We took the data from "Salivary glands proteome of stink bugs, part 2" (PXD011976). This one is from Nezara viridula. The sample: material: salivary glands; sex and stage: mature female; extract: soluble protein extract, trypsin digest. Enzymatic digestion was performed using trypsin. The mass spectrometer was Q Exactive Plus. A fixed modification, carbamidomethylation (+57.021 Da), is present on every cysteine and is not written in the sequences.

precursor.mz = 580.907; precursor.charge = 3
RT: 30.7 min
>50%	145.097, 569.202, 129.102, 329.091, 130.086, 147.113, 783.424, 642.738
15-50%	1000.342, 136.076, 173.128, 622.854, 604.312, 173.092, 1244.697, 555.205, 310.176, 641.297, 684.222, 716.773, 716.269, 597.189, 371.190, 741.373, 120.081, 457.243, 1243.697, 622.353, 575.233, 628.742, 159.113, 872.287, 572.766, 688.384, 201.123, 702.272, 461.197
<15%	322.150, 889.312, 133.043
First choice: (pyro)-QGCMHSMGQHFFYK
Probability: 0.99
Theoretical neutral mass: 1739.7007 Da | Protein: Uncharacterized protein (NEZAVI_LOCUS6971, A0A9P0H836) | Residues: 205-218 | Precursor neutral mass: 1739.699 Da
Peak identities:
m/z 120.081: immonium F
m/z 129.102: y1-H2O
m/z 130.086: y1-NH3
m/z 133.043: immonium C(cam)
m/z 136.076: immonium Y
m/z 147.113: y1
m/z 310.176: y2
m/z 329.091: b3
m/z 371.190: y5^2+
m/z 457.243: y3
m/z 569.202: b10^2+
m/z 572.766: y9^2+
m/z 575.233: p-NH3^3+
m/z 597.189: b5
m/z 604.312: y4
m/z 641.297: y10^2+
m/z 642.738: b11^2+
m/z 684.222: b6
m/z 716.269: b12^2+
m/z 716.773: b12^2+ M+1
m/z 741.373: y5
m/z 872.287: b8
m/z 1000.342: b9